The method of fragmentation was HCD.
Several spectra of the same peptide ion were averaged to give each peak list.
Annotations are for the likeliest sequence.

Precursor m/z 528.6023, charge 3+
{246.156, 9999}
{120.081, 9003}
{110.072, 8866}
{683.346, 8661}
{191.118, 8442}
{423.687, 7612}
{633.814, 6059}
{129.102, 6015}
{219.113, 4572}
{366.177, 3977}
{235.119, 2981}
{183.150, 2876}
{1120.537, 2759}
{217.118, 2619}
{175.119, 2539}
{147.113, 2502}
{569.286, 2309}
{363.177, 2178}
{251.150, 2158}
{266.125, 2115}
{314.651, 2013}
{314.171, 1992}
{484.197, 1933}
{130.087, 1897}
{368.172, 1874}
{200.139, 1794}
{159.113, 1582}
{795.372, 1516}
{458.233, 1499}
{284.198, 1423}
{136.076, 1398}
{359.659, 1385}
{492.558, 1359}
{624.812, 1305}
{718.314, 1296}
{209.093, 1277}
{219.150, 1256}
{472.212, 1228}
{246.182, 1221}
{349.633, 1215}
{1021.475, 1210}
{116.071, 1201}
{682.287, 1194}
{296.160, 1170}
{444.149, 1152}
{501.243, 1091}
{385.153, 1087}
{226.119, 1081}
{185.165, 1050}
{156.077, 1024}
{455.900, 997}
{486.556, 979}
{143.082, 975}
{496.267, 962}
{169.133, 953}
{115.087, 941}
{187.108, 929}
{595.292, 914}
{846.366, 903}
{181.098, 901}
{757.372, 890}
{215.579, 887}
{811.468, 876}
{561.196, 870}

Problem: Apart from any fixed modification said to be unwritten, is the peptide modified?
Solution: The answer is no.

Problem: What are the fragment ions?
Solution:
y1: 175.119
y2: 246.156
y3++: 181.098
y4: 458.233
y5: 595.292
y7: 795.372
y10++: 569.286
y11++: 633.814
y12++: 683.346
y12+++: 455.900
b2: 219.113
y10-NH3: 1120.537
y11-H2O++: 624.812
a2: 191.118
internal SV-CO: 159.113
internal SV: 187.108
internal HP: 235.119
imm(H): 110.072
imm(F): 120.081

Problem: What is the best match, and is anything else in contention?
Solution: AFVESVRAEHPDAR (prob. 0.99)